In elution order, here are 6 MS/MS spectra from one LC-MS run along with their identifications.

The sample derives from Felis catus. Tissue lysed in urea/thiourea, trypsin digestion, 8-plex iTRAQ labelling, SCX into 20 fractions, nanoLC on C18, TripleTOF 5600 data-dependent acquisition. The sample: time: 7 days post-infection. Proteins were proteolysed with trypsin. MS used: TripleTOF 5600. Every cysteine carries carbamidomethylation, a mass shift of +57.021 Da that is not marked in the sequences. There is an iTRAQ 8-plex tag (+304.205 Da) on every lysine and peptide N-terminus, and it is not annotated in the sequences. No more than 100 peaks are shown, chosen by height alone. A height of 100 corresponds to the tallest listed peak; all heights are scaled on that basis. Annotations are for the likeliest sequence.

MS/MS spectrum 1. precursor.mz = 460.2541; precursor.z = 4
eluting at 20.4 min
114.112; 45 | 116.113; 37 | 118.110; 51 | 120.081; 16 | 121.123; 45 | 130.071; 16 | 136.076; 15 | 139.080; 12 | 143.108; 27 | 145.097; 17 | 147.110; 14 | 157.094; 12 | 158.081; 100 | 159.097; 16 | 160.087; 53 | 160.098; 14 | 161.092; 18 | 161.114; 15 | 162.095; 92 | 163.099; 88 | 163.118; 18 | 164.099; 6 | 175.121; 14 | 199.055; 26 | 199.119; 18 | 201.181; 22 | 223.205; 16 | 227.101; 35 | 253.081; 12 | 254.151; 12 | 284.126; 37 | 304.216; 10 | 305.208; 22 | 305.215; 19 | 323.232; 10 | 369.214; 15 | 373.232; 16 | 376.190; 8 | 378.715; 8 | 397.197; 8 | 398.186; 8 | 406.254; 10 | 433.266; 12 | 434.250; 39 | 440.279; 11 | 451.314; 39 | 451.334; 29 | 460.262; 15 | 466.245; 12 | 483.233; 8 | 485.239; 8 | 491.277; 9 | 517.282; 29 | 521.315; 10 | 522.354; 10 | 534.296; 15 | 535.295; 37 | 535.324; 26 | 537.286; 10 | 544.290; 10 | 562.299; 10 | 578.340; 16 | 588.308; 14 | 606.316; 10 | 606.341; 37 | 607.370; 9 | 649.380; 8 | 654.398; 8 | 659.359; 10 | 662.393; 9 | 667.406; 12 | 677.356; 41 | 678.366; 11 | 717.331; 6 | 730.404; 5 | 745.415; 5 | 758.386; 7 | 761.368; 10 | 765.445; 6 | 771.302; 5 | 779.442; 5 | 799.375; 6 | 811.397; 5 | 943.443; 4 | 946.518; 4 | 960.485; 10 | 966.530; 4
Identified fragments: 451.314 [y_1+], 522.354 [y_2+], 765.445 [y_4+], 434.250 [b_1+], 535.295 [b_2+], 606.341 [b_3+], 960.485 [b_7+], 517.282 [b_2-H2O+], 659.359 [b_4-H2O+], 406.254 [a_1+], 578.340 [a_3+], 305.208 [whole tag], 114.112 [reporter ion], 116.113 [reporter ion], 118.110 [reporter ion]
Rank 1: ETAAPEGLNEAK [0.99]

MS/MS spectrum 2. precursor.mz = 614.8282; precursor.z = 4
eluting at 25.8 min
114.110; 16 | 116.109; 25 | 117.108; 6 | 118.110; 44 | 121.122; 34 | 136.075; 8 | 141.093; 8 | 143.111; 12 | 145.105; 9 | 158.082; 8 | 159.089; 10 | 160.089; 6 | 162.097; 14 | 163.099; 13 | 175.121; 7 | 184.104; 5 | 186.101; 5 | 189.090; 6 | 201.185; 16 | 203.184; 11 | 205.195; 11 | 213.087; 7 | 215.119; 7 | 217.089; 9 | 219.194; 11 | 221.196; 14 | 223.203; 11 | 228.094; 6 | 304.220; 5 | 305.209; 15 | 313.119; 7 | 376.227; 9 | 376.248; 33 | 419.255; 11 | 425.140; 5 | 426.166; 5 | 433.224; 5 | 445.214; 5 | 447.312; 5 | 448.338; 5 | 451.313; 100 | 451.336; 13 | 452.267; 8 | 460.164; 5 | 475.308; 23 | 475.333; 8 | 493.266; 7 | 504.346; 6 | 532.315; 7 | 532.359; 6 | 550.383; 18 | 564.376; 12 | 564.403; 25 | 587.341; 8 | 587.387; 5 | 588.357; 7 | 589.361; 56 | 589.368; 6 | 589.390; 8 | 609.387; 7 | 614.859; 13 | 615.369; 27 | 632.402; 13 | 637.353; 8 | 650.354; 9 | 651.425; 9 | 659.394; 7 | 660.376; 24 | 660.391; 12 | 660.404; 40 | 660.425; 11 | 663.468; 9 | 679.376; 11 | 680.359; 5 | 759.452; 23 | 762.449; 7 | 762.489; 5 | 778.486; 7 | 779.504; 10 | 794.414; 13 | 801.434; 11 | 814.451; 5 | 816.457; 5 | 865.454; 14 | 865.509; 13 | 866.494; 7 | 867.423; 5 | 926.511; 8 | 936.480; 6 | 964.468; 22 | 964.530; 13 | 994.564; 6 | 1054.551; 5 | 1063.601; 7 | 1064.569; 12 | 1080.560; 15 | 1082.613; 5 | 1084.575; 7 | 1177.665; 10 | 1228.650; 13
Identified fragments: 451.313 [y_1+], 564.403 [y_2+], 663.468 [y_3+], 778.486 [y_4+], 865.509 [y_5+], 994.564 [y_6+], 376.248 [b_1+], 475.308 [b_2+], 589.361 [b_3+], 660.404 [b_4+], 759.452 [b_5+], 632.402 [a_4+], 1228.650 [precursor++], 460.164 [QESD internal], 305.209 [whole tag], 114.110 [reporter ion], 116.109 [reporter ion], 117.108 [reporter ion], 118.110 [reporter ion], 121.122 [reporter ion]
Rank 1: AVNAVGTSENSQESDVIK [0.99]

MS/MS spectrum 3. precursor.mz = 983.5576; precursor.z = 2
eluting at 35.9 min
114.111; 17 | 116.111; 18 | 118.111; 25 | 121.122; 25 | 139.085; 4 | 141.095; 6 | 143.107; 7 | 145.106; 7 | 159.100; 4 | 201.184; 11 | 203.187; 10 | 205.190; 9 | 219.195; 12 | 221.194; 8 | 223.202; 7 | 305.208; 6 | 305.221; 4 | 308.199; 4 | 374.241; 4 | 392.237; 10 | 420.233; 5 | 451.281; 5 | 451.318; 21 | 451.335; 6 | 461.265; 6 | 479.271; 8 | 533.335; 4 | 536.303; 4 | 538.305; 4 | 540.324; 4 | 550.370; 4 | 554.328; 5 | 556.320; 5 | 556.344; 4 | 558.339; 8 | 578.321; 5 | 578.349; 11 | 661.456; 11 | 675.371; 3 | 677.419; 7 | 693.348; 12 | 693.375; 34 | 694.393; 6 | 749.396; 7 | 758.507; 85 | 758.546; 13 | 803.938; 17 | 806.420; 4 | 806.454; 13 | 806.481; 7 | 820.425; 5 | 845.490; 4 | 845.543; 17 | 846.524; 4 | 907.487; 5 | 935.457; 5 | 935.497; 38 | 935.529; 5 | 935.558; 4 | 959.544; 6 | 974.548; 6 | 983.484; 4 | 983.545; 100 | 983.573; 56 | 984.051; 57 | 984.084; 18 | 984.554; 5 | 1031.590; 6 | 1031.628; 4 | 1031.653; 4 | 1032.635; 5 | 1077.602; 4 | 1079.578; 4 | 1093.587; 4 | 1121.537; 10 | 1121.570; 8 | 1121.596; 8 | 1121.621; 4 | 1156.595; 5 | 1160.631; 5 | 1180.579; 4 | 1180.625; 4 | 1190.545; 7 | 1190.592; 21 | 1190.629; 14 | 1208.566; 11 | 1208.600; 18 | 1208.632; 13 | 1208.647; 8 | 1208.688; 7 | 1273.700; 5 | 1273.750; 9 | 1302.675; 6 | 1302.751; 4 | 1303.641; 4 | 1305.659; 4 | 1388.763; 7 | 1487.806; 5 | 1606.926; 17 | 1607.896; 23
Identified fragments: 451.318 [y_1+], 661.456 [y_3+], 758.507 [y_4+], 845.543 [y_5+], 1031.628 [y_6+], 1273.750 [y_8+], 1388.763 [y_9+], 392.237 [b_1+], 479.271 [b_2+], 578.349 [b_3+], 693.375 [b_4+], 806.454 [b_5+], 935.497 [b_6+], 1121.570 [b_7+], 1208.600 [b_8+], 1305.659 [b_9+], 461.265 [b_2-H2O+], 675.371 [b_4-H2O+], 1190.592 [b_8-H2O+], 451.281 [a_2+], 1093.587 [a_7+], 974.548 [precursor-H2O++], 308.199 [PPL internal], 114.111 [reporter ion], 116.111 [reporter ion], 118.111 [reporter ion], 121.122 [reporter ion]
Rank 1: SSVDLEWSPPLK [0.99]

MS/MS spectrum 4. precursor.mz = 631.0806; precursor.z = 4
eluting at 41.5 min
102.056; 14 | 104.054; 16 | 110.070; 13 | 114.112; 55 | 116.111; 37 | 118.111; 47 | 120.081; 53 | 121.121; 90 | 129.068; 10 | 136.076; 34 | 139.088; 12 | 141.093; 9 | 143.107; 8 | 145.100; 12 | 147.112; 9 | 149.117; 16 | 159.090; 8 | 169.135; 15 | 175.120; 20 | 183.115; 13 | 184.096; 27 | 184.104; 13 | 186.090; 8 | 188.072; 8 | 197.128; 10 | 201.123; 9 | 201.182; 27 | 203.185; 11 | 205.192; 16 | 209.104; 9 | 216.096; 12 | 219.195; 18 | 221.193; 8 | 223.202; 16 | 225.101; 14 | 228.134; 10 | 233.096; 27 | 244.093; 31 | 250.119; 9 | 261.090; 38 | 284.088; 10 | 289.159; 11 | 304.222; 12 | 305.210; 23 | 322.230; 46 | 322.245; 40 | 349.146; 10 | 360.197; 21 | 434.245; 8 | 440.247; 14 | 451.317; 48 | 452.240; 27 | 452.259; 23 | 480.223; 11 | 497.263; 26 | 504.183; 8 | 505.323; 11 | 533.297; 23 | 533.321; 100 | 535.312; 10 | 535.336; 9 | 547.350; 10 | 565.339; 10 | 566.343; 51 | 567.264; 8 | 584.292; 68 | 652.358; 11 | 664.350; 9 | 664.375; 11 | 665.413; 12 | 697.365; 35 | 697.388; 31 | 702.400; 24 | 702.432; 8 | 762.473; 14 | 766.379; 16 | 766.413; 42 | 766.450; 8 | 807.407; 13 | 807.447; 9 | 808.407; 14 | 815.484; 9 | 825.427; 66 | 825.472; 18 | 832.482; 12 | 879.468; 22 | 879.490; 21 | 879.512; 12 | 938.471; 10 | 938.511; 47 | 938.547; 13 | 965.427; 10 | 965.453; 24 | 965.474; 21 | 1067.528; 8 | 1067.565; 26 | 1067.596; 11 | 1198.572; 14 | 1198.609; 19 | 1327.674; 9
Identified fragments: 451.317 [y_1+], 566.343 [y_2+], 665.413 [y_3+], 762.473 [y_4+], 452.240 [b_1+], 565.339 [b_2+], 652.358 [b_3+], 766.413 [b_4+], 879.490 [b_5+], 815.484 [y_5-H2O+], 104.054 [M immonium], 136.076 [Y immonium], 305.210 [whole tag], 114.112 [reporter ion], 116.111 [reporter ion], 118.111 [reporter ion], 121.121 [reporter ion]
Rank 1: M[Oxidation]LSNLFANYAGADAPVDK [0.99]

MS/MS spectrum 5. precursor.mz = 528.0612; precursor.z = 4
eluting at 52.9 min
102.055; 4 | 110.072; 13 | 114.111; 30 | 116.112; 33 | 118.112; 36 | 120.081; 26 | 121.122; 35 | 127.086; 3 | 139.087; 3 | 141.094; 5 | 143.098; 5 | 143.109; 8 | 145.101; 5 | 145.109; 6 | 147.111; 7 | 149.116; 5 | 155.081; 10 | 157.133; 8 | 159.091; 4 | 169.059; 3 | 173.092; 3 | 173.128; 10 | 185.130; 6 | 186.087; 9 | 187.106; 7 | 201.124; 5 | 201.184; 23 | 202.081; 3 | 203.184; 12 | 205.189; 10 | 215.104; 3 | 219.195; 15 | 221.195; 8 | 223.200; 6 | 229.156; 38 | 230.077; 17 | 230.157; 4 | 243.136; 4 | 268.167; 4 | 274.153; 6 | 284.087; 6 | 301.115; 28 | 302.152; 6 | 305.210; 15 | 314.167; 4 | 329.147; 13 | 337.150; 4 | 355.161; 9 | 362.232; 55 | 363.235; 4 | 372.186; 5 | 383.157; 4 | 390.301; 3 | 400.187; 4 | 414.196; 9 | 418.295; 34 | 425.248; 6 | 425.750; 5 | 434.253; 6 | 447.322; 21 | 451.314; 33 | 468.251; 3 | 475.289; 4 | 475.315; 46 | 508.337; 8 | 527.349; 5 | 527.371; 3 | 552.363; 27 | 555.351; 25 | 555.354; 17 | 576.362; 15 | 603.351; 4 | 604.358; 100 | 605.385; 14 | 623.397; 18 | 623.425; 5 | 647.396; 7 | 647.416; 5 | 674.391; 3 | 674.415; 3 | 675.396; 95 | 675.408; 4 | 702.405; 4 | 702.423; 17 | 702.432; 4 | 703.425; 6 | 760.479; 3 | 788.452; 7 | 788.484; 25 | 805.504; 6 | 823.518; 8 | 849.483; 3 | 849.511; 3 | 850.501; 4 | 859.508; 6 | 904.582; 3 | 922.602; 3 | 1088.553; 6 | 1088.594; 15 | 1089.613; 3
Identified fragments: 451.314 [y_1+], 552.363 [y_2+], 623.397 [y_3+], 823.518 [y_5+], 922.602 [y_6+], 362.232 [b_1+], 475.315 [b_2+], 604.358 [b_3+], 675.396 [b_4+], 788.484 [b_5+], 859.508 [b_6+], 1088.594 [b_8+], 268.167 [y_2-NH3++], 605.385 [y_3-H2O+], 805.504 [y_5-H2O+], 904.582 [y_6-H2O+], 447.322 [a_2+], 576.362 [a_3+], 647.396 [a_4+], 760.479 [a_5+], 155.081 [AT-H2O internal], 173.092 [AT internal], 173.128 [SL-CO internal], 186.087 [AN internal], 187.106 [VS internal], 201.124 [SL internal], 202.081 [ND-CO internal], 215.104 [DV internal], 230.077 [ND internal], 301.115 [AND internal], 314.167 [LEA internal], 329.147 [NDV internal], 414.196 [IAND internal], 102.055 [E immonium], 305.210 [whole tag], 114.111 [reporter ion], 116.112 [reporter ion], 118.112 [reporter ion], 121.122 [reporter ion], 363.235 [b_1+ isotope]
Rank 1: GLEAIANDVVSLATK [0.99]

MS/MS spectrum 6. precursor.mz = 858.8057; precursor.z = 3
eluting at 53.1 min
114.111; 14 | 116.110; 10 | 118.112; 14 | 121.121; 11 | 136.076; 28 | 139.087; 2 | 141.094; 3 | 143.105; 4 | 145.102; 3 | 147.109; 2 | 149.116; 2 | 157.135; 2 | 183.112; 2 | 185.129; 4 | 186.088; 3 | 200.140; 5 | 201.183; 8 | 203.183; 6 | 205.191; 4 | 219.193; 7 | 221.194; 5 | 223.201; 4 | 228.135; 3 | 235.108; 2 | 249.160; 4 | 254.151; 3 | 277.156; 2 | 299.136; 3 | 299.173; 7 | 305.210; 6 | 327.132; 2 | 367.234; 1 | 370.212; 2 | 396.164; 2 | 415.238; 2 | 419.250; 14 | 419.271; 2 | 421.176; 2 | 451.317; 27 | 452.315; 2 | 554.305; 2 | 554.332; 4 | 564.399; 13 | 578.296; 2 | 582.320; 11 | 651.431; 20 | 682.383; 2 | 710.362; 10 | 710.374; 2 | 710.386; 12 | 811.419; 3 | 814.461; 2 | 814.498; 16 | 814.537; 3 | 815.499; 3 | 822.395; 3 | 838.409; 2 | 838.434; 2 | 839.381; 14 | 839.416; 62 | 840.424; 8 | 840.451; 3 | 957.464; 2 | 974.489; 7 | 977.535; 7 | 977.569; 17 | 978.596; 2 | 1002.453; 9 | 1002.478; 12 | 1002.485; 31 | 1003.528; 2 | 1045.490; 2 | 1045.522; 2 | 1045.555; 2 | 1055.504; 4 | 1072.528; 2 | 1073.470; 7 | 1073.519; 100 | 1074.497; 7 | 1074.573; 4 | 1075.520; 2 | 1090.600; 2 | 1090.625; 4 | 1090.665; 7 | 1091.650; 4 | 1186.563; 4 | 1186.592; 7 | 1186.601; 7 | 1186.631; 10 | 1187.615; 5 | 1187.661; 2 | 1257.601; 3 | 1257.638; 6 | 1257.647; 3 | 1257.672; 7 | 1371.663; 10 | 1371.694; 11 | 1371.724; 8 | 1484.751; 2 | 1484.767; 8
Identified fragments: 451.317 [y_1+], 564.399 [y_2+], 651.431 [y_3+], 814.498 [y_4+], 977.569 [y_5+], 419.250 [b_1+], 582.320 [b_2+], 710.374 [b_3+], 839.416 [b_4+], 1002.485 [b_5+], 1073.519 [b_6+], 1186.601 [b_7+], 1257.638 [b_8+], 1371.694 [b_9+], 1484.767 [b_10+], 822.395 [b_4-NH3+], 1055.504 [b_6-H2O+], 682.383 [a_3+], 811.419 [a_4+], 974.489 [a_5+], 1045.522 [a_6+], 157.135 [AL-CO internal], 185.129 [AL internal], 186.088 [AN internal], 200.140 [NI-CO internal], 228.135 [NI internal], 235.108 [YA internal], 249.160 [IY-CO internal], 277.156 [IY internal], 299.136 [YY-CO internal], 327.132 [YY internal], 136.076 [Y immonium], 305.210 [whole tag], 114.111 [reporter ion], 116.110 [reporter ion], 118.112 [reporter ion], 121.121 [reporter ion], 815.499 [y_4+ isotope], 840.424 [b_4+ isotope]
Rank 1: NYQEYALANIIYYSLK [0.99]